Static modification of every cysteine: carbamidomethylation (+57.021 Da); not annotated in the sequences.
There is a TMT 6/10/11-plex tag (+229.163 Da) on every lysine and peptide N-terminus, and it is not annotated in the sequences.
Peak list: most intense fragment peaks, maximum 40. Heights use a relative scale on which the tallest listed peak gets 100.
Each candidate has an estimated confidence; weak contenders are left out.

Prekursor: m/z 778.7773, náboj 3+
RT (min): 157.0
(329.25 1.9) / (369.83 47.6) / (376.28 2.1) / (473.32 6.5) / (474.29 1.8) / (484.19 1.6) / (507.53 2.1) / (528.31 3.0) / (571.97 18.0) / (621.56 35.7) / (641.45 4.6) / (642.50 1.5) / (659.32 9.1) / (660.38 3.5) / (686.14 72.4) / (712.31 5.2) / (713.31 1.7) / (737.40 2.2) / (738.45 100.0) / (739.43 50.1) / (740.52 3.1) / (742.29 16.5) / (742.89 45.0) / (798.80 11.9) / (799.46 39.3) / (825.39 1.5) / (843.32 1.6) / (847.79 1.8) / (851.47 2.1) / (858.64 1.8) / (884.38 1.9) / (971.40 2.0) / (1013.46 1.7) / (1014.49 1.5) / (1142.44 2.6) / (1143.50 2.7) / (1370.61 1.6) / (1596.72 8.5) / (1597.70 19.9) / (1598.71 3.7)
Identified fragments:
y1+ 376.28
y2+ 473.32
y4+ 641.45
y5+ 738.45
y5++ 369.83
y6+ 851.47
b1+ 329.25
b3+ 528.31
b4+ 659.32
b7+ 1013.46
b8+ 1142.44
b8++ 571.97
b9++ 621.56
b10+ 1370.61
b10++ 686.14
b11++ 742.29
b12+ 1596.72
b12++ 798.80
y2+ isotope 474.29
y4+ isotope 642.50
b4+ isotope 660.38
y5+ isotope 739.43
Candidate peptides:
1. VAQMPQEEVELLPPAPK, firm
Mods: only the fixed ones | Formula: C100[13C]8H178N22[15N]2O30S | Monoisotopic mass: 2333.3070 Da | Error: +1.3 ppm | Intensity explained: 74% | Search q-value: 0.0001 | Protein: Bromodomain-containing protein 3 (BRD3, Q15059) | Residues: 137-153 | Organism: Homo sapiens | Neutral mass: 2333.310 Da | Order not shown by the fragments: A2-Q3, P5-E7, P14-A15

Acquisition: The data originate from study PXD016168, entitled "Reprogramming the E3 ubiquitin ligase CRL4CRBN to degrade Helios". Material from Homo sapiens was analysed. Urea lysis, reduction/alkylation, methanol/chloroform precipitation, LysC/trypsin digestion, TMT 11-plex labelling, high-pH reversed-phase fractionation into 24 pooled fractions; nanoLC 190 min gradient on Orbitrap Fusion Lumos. Proteolytic enzyme: trypsin. Data were collected with CID fragmentation on Orbitrap Fusion Lumos. MS2 resolution: low (0.5 m/z tolerance).